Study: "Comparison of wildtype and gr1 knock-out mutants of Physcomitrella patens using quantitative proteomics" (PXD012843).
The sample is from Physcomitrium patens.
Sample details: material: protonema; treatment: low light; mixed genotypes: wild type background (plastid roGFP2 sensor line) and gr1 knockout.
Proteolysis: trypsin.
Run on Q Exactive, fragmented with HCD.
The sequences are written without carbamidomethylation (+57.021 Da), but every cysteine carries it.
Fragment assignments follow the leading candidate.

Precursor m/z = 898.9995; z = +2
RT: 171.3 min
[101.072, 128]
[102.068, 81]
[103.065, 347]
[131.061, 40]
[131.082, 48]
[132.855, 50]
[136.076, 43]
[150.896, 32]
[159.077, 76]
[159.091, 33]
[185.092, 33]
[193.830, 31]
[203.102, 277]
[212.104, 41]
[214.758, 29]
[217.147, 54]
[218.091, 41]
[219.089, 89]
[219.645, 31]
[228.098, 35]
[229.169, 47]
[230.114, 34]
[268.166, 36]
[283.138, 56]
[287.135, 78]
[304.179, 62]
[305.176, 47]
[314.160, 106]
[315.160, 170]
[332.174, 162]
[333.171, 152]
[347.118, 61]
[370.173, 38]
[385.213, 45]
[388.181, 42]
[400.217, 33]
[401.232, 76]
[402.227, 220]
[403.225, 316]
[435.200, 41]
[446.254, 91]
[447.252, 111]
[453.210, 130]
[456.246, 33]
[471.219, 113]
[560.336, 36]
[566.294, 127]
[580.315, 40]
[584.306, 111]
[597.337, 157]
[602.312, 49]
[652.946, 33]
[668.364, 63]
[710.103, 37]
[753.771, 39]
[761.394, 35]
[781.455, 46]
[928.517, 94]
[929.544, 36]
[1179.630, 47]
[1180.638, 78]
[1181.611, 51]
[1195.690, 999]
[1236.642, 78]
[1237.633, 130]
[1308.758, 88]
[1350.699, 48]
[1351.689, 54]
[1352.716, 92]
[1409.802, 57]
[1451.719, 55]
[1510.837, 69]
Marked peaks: 101.072 (immonium Q) | 131.082 (a2) | 159.077 (b2) | 268.166 (int(PAV)) | 287.135 (b3) | 370.173 (b4-18) | 388.181 (b4) | 456.246 (y8-17^2) | 471.219 (b5-18) | 580.315 (y5-17) | 584.306 (b6-18) | 597.337 (y5) | 602.312 (b6) | 668.364 (y6) | 781.455 (y7) | 928.517 (y8) | 1195.690 (y11) | 1308.758 (y12) | 1409.802 (y13) | 1510.837 (y14)
Proposed sequence: SAQTTLPAVFLAPIRPD, 99%
Modified residues: none | Molecular formula: C82H133N21O24 | Mass error: +0.7 ppm | Cleavages seen: 9 of 16 | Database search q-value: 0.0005 | Source protein: Large ribosomal subunit protein uL4 C-terminal domain-containing protein (LOC112275957, A9RI50) | Taxon: Physcomitrium patens | Neutral mass: 1795.984 Da | Termini: one end was not made by the enzyme | Residues whose order the peaks leave open: S1-A2, P7-V9, P13-D17